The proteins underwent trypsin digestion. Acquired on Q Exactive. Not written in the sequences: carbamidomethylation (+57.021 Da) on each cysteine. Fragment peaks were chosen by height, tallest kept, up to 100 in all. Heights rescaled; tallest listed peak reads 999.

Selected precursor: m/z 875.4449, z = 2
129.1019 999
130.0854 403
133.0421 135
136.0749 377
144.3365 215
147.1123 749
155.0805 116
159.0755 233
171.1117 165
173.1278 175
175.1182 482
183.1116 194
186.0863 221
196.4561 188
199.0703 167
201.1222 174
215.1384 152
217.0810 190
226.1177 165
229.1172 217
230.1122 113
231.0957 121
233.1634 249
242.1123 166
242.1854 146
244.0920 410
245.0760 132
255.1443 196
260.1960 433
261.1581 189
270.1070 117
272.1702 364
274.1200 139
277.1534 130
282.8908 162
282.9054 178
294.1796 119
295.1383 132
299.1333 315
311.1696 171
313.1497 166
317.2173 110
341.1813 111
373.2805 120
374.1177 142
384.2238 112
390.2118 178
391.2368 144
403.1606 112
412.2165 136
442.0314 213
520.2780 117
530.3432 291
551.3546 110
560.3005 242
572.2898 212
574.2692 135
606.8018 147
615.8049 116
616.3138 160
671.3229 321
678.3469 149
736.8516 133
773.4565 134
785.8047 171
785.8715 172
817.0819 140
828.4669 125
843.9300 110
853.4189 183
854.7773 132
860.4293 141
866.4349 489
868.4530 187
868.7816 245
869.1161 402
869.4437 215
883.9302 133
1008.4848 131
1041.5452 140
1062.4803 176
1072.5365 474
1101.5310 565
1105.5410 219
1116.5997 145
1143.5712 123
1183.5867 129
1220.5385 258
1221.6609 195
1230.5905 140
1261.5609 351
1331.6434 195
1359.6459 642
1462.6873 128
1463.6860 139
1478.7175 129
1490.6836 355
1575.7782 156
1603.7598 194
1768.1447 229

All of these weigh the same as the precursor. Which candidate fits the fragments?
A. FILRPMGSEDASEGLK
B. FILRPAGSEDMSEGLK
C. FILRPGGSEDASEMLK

Result: C, FILRPGGSEDASEMLK.

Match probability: 99%
Matched peaks: {"129.1019": "y1-H2O", "130.0854": "y1-NH3", "147.1123": "y1", "233.1634": "a2", "242.1854": "y2-H2O", "260.1960": "y2", "261.1581": "b2", "299.1333": "internal-PGGS", "391.2368": "y3", "520.2780": "y4", "530.3432": "b4", "572.2898": "b11++", "606.8018": "b12-H2O++", "615.8049": "b12++", "671.3229": "b13-H2O++", "678.3469": "y6", "828.4669": "b8", "866.4349": "parent-H2O++", "1072.5365": "b10", "1143.5712": "b11", "1220.5385": "y12", "1331.6434": "a13", "1359.6459": "b13", "1462.6873": "a14", "1463.6860": "a14 isotope", "1490.6836": "b14", "1575.7782": "a15", "1603.7598": "b15"}